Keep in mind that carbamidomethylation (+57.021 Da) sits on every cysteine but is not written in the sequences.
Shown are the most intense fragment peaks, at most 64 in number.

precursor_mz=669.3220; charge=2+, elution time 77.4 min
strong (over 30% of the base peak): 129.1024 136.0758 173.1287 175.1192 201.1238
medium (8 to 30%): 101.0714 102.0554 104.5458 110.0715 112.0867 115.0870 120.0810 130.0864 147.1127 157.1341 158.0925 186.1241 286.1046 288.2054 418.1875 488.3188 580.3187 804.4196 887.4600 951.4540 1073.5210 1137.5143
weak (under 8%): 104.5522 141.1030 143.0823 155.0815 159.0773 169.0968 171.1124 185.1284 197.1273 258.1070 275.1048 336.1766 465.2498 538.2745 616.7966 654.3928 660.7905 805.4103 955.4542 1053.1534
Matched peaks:
immonium R-NH3 112.0867
y1-NH3 158.0925
a2 173.1287
y1 175.1192
b2 201.1238
y2 288.2054
y4 488.3188
y7 804.4196
y8-CH4SO 887.4600
y8 951.4540
y10-CH4SO 1073.5210
y10 1137.5143
ID: TVADM(ox)SNDTVLR (0.99)
Formula: C53H92N16O22S; Precursor mass error: +0.1 ppm; Precursor neutral mass: 1336.629 Da; Residues the ladder does not order: T1-V2, A3-D4, S6-D8, T9-V10

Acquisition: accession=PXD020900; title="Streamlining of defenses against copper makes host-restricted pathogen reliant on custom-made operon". This sample is of Bordetella bronchiseptica origin. Sample details: material: cells; medium: Stainer-Scholte medium. Peptides were produced with trypsin as the protease. The data come from Q Exactive.